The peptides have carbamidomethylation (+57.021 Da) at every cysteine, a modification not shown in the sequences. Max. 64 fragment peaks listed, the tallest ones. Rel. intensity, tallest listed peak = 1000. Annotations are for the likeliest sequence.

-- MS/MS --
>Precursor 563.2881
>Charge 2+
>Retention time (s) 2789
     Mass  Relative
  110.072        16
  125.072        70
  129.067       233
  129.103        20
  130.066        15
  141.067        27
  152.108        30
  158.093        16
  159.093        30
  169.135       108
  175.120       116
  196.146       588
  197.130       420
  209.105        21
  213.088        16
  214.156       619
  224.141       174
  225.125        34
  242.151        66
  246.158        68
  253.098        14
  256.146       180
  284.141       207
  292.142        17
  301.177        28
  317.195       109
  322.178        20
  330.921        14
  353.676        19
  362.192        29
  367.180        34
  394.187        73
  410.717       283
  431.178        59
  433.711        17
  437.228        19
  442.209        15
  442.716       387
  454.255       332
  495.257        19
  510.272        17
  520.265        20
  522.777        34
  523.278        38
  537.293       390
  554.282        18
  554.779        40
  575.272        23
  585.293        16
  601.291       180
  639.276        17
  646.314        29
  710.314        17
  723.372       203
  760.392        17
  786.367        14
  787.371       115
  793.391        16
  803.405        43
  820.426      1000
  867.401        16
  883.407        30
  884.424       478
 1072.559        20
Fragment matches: immonium H = 110.07 | y(1)-NH3 = 158.09 | immonium W = 159.09 | y(1) = 175.12 | a(2) = 214.16 | b(2)-H2O = 224.14 | b(2)-NH3 = 225.13 | b(2) = 242.15 | y(2) = 246.16 | y(3) = 317.20 | b(3)-NH3 = 322.18 | y(6)-CH4SO²⁺ = 362.19 | y(6)²⁺ = 394.19 | y(7)-CH4SO²⁺ = 410.72 | PWM[+15.9949] internal = 431.18 | y(4)-NH3 = 437.23 | y(7)²⁺ = 442.72 | y(4) = 454.26 | y(5)-CH4SO = 537.29 | precursor-H2O²⁺ = 554.28 | precursor-NH3²⁺ = 554.78 | y(5) = 601.29 | PWM[+15.9949]HA internal = 639.28 | PWM[+15.9949]HAA internal = 710.31 | y(6)-CH4SO = 723.37 | y(6) = 787.37 | y(7)-CH4SO = 820.43 | y(7)-NH3 = 867.40 | y(7) = 884.42
ID: QIPWM[+15.9949]HAAR, near certain, 99%
Monoisotopic mass: 1124.5549 Da
Residues whose order the peaks leave open: Q1-I2

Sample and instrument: Species: Homo sapiens. Ion dissociation was performed by HCD.